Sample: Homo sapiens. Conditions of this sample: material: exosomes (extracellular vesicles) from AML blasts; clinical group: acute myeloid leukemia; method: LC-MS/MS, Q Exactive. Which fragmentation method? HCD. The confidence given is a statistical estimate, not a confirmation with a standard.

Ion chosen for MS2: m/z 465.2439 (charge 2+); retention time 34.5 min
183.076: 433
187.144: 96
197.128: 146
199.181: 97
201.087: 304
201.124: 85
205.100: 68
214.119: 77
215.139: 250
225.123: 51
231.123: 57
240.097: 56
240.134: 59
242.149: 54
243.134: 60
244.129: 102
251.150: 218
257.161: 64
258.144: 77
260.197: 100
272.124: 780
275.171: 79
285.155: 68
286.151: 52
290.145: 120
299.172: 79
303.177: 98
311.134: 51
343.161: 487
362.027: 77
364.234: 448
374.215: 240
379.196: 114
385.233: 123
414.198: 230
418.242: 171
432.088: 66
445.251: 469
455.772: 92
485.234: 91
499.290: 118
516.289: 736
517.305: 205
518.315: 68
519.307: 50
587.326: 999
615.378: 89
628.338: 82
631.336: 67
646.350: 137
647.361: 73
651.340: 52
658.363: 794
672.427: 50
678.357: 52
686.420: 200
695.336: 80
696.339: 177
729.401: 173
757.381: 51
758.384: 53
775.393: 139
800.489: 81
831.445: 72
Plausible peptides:
  [+42.0106]-SAAAAAAAAGR 99%
Modified residues: acetylation on the N-terminus; Mass error: +0.6 ppm; Matched intensity: 56%; Source protein: Polypyrimidine tract-binding protein 1 (PTBP1, P26599); Location: 341-351; Species: Homo sapiens; Residues the ladder does not order: S1-A2, A9-R11
Matched peaks:
m/z 183.076: b2-H2O
m/z 201.087: b2
m/z 214.119: int AAA
m/z 244.129: a3
m/z 272.124: b3
m/z 285.155: int AAAA
m/z 286.151: y3-NH3
m/z 303.177: y3
m/z 343.161: b4
m/z 374.215: y4
m/z 414.198: b5
m/z 445.251: y5
m/z 485.234: b6
m/z 516.289: y6
m/z 587.326: y7
m/z 658.363: y8
m/z 729.401: y9